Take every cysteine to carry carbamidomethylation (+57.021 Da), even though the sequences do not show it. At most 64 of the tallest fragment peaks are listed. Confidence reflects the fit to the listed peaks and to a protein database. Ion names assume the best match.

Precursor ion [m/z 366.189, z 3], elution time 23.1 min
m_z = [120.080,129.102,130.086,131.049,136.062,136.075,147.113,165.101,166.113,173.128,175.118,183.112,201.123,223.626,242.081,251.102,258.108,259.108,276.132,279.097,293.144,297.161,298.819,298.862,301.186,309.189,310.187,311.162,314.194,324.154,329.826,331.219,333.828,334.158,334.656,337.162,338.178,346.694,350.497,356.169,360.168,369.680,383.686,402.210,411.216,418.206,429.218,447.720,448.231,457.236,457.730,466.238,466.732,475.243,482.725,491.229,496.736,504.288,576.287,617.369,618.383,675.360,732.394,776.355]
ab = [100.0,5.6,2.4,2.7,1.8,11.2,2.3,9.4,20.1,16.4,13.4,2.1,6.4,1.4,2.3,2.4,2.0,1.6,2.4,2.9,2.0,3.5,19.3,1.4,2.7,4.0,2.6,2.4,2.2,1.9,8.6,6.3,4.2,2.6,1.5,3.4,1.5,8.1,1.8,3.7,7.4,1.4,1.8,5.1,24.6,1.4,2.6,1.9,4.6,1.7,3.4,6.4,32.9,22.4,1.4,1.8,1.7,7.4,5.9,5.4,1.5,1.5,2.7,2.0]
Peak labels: 120.080 = imm. F; 166.113 = y2(2+); 175.118 = y1; 223.626 = y3(2+); 258.108 = QE internal; 259.108 = b2-17; 276.132 = b2; 297.161 = y4(2+); 314.194 = y2-17; 331.219 = y2; 338.178 = y5-17(2+); 346.694 = y5(2+); 402.210 = y6-18(2+); 411.216 = y6(2+); 429.218 = y3-17; 466.238 = y7-18(2+); 466.732 = y7-17(2+); 475.243 = y7(2+); 576.287 = y4-17; 675.360 = y5-17
Proposed peptide: FQEVFDRR 99%
Modified residues: none; Matched intensity: 60%; Bond coverage: 7 of 7; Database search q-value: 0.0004; Source protein: Bromodomain-containing protein bet-1 (bet-1, Q95Y80); Protein positions: 355-362; Protein's organism: Caenorhabditis elegans; Observed mass: 1095.545 Da

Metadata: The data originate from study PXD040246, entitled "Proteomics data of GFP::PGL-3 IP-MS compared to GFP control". Origin (species): Caenorhabditis elegans. Sample details: material: embryos; treatment: heat stress (26 °C); extract: GFP-Trap immunoprecipitation. The proteins were cleaved with trypsin. Run on Orbitrap Exploris 480, fragmented with HCD.